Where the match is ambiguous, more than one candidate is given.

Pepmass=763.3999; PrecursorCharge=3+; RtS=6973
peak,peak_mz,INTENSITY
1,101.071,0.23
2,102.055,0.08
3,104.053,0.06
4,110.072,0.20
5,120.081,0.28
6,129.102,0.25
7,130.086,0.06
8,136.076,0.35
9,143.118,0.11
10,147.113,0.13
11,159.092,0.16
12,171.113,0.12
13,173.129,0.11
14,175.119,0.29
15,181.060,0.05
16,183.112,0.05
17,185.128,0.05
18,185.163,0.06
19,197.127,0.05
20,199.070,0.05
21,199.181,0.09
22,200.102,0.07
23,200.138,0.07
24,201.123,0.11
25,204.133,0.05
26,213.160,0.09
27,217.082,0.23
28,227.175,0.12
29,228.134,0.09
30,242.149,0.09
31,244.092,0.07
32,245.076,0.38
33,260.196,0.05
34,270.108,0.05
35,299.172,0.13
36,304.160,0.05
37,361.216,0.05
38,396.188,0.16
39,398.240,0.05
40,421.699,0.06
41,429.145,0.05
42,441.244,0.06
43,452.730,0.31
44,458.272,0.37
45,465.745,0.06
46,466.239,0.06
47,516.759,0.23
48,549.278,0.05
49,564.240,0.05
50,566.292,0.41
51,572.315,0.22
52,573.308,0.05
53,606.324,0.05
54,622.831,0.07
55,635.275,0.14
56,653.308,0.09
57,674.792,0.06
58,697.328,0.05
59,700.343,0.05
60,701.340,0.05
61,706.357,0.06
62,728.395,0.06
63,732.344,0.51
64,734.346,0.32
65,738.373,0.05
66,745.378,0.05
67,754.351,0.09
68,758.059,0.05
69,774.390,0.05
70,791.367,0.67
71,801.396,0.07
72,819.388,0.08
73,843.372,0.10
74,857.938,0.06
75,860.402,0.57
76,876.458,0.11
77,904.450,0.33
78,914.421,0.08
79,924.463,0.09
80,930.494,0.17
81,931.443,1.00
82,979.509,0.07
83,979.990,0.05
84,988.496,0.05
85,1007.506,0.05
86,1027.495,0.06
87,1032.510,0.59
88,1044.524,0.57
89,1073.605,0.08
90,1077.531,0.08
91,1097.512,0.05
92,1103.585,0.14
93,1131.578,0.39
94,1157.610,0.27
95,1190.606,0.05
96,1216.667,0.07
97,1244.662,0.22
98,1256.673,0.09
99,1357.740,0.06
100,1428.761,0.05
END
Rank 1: RDYEAVGIQVLLAQC(cam)NPSVR
Certainty: 99%
Modifications: carbamidomethylation on C15 | Theoretical neutral mass: 2287.1743 Da | Precursor mass error: +1.6 ppm | Explained intensity: 70% | Bond coverage: 15 of 19 | From protein: Sulfate transporter (Slc26a2, Q62273) | Taxon: Mus musculus | Measured neutral mass: 2287.178 Da
Peak identities: 931.44: y8; 791.37: b7; 1032.51: b9; 860.40: y7; 1044.52: y9; 732.34: y6; 566.29: b10++; 1131.58: b10; 458.27: y4; 136.08: imm(Y); 904.45: b8; 734.35: b6; 452.73: b8++; 175.12: y1; 1157.61: y10; 516.76: b9++; 101.07: imm(Q); 1244.66: b11; 572.32: y5; 396.19: b7++; 635.28: b5; 1103.59: a10; 299.17: internal-GIQ; 171.11: internal-AV; 227.18: internal-LL; 876.46: a8; 143.12: internal-AV-CO; 843.37: y7-NH3; 228.13: internal-QV; 242.15: internal-IQ; 199.18: internal-LL-CO; 1256.67: y11; 213.16: internal-VL; 914.42: y8-NH3; 102.06: imm(E); 200.14: internal-QV-CO; 1216.67: a11; 200.10: internal-AQ; 622.83: b11++; 1357.74: b12; 1027.50: y9-NH3; 441.24: y4-NH3; 421.70: y7-H2O++; 185.16: internal-VL-CO; 398.24: internal-VGIQ; 361.22: y3; 564.24: b4; 185.13: internal-LA

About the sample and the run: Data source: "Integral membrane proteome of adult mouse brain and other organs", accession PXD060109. organism=Mus musculus. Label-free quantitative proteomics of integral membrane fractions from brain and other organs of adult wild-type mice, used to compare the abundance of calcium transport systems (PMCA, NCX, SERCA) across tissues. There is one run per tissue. The sample: genotype: wild type; material: intestine; extract: integral membrane fraction (carbonate-extracted); time: adult. Proteins were digested with trypsin.